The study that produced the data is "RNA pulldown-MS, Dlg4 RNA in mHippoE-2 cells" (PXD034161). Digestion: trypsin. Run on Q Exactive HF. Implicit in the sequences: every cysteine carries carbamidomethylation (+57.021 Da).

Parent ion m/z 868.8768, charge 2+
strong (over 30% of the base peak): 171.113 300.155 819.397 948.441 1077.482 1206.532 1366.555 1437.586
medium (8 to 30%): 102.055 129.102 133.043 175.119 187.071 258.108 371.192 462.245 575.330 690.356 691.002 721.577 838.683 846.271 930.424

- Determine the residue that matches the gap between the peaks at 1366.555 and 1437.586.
  The distance between the peaks is 71.031, which fits the residue mass of alanine (A), 71.037.

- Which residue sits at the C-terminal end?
  That is arginine (R).

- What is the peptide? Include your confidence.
  - LGEACEEEEDLTWR, near certain

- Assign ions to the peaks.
  175.119: y(1) +R
462.245: y(3) +TW
575.330: y(4) +L
690.356: y(5) +D
819.397: y(6) +E
948.441: y(7) +E
1077.482: y(8) +E
1206.532: y(9) +E
1366.555: y(10) +C
1437.586: y(11) +A
171.113: b(2) +LG
300.155: b(3) +E
371.192: b(4) +A
930.424: y(7)-H2O
187.071: int(GE)
258.108: int(GEA)
102.055: imm E
133.043: imm C(cam)